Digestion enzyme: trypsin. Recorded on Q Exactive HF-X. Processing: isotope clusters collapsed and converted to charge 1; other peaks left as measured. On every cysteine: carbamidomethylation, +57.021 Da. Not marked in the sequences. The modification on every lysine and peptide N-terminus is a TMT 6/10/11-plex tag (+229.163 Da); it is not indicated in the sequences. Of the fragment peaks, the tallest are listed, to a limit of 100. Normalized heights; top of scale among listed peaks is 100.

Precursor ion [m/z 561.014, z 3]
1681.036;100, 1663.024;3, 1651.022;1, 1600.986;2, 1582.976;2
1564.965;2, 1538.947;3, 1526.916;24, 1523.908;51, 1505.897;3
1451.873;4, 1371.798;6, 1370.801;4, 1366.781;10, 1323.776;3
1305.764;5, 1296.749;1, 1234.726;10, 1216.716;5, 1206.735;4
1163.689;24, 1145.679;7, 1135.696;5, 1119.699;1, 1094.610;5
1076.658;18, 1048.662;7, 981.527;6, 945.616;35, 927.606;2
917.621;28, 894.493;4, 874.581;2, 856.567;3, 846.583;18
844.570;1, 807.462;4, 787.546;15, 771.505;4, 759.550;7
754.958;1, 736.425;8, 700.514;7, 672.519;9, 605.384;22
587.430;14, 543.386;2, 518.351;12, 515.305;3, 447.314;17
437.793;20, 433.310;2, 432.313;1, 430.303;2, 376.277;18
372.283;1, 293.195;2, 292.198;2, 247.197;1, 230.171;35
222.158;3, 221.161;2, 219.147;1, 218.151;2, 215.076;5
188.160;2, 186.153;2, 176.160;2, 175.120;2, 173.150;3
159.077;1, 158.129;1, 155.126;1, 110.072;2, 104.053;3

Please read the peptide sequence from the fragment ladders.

The precursor is at m/z 561.014, its charge is 3+, and its neutral mass is 1680.020 Da.

y-ion ladder, read starting at the C-terminus, from H2O plus a proton (19.018):
y1 376.277: +357.259 = K(+229.16)
y2 447.314: +71.037 = A
y3 518.351: +71.037 = A
y4 605.384: +87.033 = S
y5 736.425: +131.041 = M
y6 807.462: +71.037 = A
y7 894.493: +87.031 = S
y8 981.527: +87.034 = S
y9 1094.610: +113.083 = L/I
Beyond the last y ion, up to the whole peptide (MH+): 586.42 = K(+229.16) with the terminal +229.16

Stepping through the b ions from the N-terminus, beginning from a proton (1.007):
b1 587.430: +586.423 = K(+229.16) with the terminal +229.16
b2 700.514: +113.084 = L/I
b3 787.546: +87.032 = S
b4 874.581: +87.035 = S
b5 945.616: +71.035 = A
b6 1076.658: +131.042 = M
b7 1163.689: +87.031 = S
b8 1234.726: +71.037 = A
b9 1305.764: +71.038 = A
Final b -> MH+ less water: 357.25 = K(+229.16)

The matching sequence is KLSSAMSAAK, which has a calculated mass of 1680.021 Da. The ladders do not distinguish L from I.

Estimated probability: 0.99
Peak identities:
104.053 → M immonium
159.077 → internal-SA
230.171 → intact tag
376.277 → y1
437.793 → b4(2+)
447.314 → y2
518.351 → y3
587.430 → b1
605.384 → y4
672.519 → a2
700.514 → b2
736.425 → y5
759.550 → a3
787.546 → b3
807.462 → y6
846.583 → a4
856.567 → b4-H2O
874.581 → b4
894.493 → y7
917.621 → a5
927.606 → b5-H2O
945.616 → b5
981.527 → y8
1048.662 → a6
1076.658 → b6
1094.610 → y9
1135.696 → a7
1145.679 → b7-H2O
1163.689 → b7
1206.735 → a8
1216.716 → b8-H2O
1234.726 → b8
1305.764 → b9
1681.036 → precursor